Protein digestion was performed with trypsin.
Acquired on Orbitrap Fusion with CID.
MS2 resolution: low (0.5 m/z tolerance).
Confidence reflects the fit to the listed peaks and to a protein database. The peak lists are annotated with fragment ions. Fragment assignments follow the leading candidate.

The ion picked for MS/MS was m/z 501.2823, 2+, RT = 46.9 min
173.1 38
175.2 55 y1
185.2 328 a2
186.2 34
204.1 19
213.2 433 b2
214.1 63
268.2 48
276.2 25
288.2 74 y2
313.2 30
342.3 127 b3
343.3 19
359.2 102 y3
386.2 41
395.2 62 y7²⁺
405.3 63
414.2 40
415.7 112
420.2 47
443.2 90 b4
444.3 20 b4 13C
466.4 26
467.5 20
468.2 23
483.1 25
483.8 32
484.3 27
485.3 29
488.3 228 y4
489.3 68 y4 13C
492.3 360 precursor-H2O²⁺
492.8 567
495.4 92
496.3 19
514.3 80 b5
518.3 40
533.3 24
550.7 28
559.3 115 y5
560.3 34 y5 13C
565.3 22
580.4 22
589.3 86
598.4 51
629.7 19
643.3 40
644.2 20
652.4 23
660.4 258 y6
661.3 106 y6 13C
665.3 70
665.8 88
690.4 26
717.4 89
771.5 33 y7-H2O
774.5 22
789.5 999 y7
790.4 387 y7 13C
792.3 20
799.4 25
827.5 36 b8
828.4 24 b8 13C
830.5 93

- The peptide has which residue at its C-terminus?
  Arginine, written R.

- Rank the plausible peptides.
  LVETAEALR (99%)

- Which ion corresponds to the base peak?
  The signal at m/z 789.5 is annotated y7: the last 7 residues (ETAEALR), charge 1+.

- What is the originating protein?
  Thioredoxin domain-containing protein (AB1Y20_001130, A0AB34KCP5), residues 191 to 199.

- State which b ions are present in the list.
  b2, b3, b4, b5 and b8.

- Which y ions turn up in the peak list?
  y1, y2, y3, y4, y5, y6 and y7.